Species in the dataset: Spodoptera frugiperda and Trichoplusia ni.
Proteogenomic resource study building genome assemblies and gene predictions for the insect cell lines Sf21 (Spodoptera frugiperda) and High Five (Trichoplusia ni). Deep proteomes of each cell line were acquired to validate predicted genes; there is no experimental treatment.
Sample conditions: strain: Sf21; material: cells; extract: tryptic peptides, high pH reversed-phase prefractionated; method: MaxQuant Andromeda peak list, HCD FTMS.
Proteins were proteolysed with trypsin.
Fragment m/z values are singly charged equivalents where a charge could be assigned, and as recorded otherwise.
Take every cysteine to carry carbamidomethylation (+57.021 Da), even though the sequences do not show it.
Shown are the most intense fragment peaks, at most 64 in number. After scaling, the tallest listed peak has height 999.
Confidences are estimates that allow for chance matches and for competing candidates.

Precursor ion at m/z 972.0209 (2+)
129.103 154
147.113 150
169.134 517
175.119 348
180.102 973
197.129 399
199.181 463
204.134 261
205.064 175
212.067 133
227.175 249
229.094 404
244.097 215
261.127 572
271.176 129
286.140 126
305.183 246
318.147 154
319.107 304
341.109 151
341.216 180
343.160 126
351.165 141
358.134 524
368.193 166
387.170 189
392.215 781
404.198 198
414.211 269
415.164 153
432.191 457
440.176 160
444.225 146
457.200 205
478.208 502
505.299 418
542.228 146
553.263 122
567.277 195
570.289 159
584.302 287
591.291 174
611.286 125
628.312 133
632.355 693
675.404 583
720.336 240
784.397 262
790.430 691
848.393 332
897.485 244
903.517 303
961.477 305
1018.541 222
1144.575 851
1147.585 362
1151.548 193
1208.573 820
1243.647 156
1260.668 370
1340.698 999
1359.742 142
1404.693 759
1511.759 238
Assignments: y1-H2O at 129.103 | y1 at 147.113 | a2 at 199.181 | y2 at 204.134 | b2 at 227.175 | int. IN[Deamidated]G at 286.140 | y3 at 305.183 | b3 at 341.216 | int. NEV at 343.160 | int. NNE at 358.134 | y4 at 392.215 | y5 at 505.299 | b5-NH3 at 567.277 | b5 at 584.302 | y7 at 675.404 | y8 at 790.430 | y9 at 903.517 | y10 at 1018.541 | y11 at 1147.585 | y12-NH3 at 1243.647 | y12 at 1260.668 | y13 at 1359.742
Best hit: LINNEVLEDIN[Deamidated]GIISTGK - confident, 99%
PTMs: deamidation on N11
Molecular formula: C84H143N21O31
Calculated mass: 1942.0259 Da
Share of listed intensity explained: 34%
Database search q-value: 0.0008
Order not fixed by the main ion series: N4-E5, G12-I13